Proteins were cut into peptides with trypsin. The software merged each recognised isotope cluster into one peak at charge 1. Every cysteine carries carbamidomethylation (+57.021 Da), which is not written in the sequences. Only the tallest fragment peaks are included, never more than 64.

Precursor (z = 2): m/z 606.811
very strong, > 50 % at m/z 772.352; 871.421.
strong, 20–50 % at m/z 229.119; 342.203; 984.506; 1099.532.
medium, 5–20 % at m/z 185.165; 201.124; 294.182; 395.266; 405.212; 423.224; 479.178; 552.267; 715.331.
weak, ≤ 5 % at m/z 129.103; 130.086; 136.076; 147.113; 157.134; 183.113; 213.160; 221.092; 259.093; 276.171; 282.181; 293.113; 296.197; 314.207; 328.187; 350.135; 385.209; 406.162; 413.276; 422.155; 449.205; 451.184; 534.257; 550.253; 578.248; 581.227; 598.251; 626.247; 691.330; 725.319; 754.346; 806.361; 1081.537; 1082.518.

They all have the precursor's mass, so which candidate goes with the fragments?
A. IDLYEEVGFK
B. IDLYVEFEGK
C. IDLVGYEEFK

(C)
b and y ions matched in the spectrum: 7 for A, 6 for B and 11 for C.

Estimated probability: 99%
Ion assignments: y1-H2O 129.103, y1-NH3 130.086, Y immonium 136.076, y1 147.113, int. LV-CO 185.165, a2 201.124, int. LV 213.160, int. GY 221.092, b2 229.119, int. EE 259.093, y2-H2O 276.171, int. YE 293.113, y2 294.182, a3 314.207, int. DLV 328.187, b3 342.203, int. GYE 350.135, int. DLVG 385.209, y3-H2O 405.212, int. EEF 406.162, int. YEE 422.155, y3 423.224, int. VGYE 449.205, int. GYEE 479.178, y4-H2O 534.257, y4 552.267, y5 715.331, y6-H2O 754.346, y6 772.352, y7 871.421, y8 984.506, y9 1099.532